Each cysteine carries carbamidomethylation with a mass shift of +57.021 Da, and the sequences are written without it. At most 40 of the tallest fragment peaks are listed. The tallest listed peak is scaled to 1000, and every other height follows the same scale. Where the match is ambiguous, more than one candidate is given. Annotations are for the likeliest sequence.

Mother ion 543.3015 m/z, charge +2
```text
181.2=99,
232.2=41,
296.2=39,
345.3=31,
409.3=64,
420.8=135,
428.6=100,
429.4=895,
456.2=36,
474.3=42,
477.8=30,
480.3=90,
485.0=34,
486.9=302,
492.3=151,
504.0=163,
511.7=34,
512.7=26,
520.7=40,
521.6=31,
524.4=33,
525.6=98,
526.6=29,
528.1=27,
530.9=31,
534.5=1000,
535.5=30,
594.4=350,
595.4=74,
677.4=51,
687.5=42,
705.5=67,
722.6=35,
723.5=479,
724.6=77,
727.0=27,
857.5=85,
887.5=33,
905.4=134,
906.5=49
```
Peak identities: 181.2 (y1 +R(+6.02)), 296.2 (y2 +D), 409.3 (y3 +L), 480.3 (y4 +A), 594.4 (y5 +N), 723.5 (y6 +E), 857.5 (y7 +K(+6.02)), 429.4 (y7^2), 486.9 (y8^2 +D), 492.3 (b4), 677.4 (b6 +NA), 905.4 (b8 +LD), 705.5 (y6-H2O), 345.3 (b3-H2O), 474.3 (b4-H2O), 887.5 (b8-H2O), 534.5 (p-H2O^2), 595.4 (y5 13C), 724.6 (y6 13C), 906.5 (b8 13C)
Leading candidate: LDK(+6.02)ENALDR(+6.02), low, 60% or LDK(+6.02)ENAIDR(+6.02), very low, 35%
Leucine and isoleucine cannot be told apart here.

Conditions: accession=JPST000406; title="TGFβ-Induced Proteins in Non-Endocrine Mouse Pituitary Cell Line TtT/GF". The sample was obtained from Mus musculus. Conditions of this sample: strain: TtT/GF; material: cultured cells; silac mix: vehicle (light) and TGFβ (heavy); fraction: fraction 4. Enzyme used for proteolysis: trypsin. The data come from LTQ Orbitrap. The fragment scans are low resolution (about ±0.5 m/z).